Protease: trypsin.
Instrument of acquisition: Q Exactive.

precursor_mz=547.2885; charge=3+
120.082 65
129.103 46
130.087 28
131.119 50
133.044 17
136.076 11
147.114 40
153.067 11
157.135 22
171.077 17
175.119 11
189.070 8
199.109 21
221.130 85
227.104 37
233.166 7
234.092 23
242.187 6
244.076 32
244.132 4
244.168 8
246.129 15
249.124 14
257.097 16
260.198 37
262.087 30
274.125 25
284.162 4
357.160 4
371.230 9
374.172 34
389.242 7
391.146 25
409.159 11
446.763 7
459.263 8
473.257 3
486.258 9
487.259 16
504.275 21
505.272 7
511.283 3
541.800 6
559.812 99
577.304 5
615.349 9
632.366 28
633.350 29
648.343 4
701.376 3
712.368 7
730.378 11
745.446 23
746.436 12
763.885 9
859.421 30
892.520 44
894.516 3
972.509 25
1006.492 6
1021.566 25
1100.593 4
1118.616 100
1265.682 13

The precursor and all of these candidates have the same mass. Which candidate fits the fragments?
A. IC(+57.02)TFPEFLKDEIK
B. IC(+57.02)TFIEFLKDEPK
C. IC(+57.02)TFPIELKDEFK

A
Tally of matched b and y ions: 16 for A, 8 for B and 9 for C.

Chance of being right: 0.99
Fragment ions: 147.11 (y1) | 260.20 (y2) | 389.24 (y3) | 504.28 (y4) | 632.37 (y5) | 745.45 (y6) | 892.52 (y7) | 446.76 (y7²⁺) | 1021.57 (y8) | 511.28 (y8²⁺) | 1118.62 (y9) | 559.81 (y9²⁺) | 1265.68 (y10) | 633.35 (y10²⁺) | 763.89 (y12²⁺) | 274.13 (b2) | 129.10 (y1-H2O) | 130.09 (y1-NH3) | 242.19 (y2-H2O) | 371.23 (y3-H2O) | 486.26 (y4-H2O) | 1100.59 (y9-H2O) | 357.16 (b3-H2O) | 246.13 (a2) | 199.11 (internal PE-CO) | 221.13 (internal TF-CO) | 227.10 (internal PE) | 234.09 (internal C(+57.02)T-CO) | 244.08 (internal C(+57.02)T-H2O) | 244.13 (internal KD) | 249.12 (internal TF) | 262.09 (internal C(+57.02)T) | 374.17 (internal FPE) | 391.15 (internal C(+57.02)TF-H2O) | 409.16 (internal C(+57.02)TF) | 487.26 (internal PEFL) | 730.38 (internal PEFLKD) | 120.08 (F immonium) | 133.04 (C(cam) immonium)